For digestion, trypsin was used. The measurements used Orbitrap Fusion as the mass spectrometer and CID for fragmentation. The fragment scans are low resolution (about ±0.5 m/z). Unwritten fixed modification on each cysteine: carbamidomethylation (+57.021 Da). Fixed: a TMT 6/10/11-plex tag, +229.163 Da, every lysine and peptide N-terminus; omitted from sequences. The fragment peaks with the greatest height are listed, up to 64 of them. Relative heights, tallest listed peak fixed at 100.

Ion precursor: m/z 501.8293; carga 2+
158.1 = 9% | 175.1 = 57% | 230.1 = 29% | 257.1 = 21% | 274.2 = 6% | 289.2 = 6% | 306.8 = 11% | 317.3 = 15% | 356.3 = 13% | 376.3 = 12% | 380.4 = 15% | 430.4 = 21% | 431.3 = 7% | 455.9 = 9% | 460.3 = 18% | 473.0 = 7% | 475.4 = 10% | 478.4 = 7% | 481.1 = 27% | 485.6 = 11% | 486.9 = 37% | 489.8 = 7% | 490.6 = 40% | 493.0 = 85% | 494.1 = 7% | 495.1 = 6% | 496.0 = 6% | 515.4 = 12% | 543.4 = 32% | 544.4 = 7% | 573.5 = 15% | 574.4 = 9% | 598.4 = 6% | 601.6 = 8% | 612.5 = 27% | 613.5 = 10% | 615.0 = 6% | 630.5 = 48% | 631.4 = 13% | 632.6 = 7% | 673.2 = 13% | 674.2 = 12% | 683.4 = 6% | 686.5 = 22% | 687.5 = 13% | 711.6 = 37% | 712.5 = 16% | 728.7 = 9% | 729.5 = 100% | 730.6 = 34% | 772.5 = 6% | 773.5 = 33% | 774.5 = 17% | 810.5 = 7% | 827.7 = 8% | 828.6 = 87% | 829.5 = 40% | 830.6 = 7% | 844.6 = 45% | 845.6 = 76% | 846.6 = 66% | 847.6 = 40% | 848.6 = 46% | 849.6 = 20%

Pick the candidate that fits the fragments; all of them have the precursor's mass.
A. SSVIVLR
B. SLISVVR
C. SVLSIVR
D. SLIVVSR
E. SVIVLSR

B - SLISVVR. Tally of matched b and y ions: 4 for A, 11 for B, 6 for C, 8 for D and 4 for E.

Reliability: confident
Marked peaks: y1 = 175.1, y2 = 274.2, a1 = 289.2, b1 = 317.3, b2 = 430.4, b2 isotope = 431.3, y4 = 460.3, prec-H2O(2+) = 493.0, a3 = 515.4, b3 = 543.4, b3 isotope = 544.4, y5 = 573.5, b4-H2O = 612.5, b4-H2O isotope = 613.5, b4 = 630.5, b4 isotope = 631.4, y6 = 686.5, y6 isotope = 687.5, b5 = 729.5, b5 isotope = 730.6, b6-H2O = 810.5, b6 = 828.6, b6 isotope = 829.5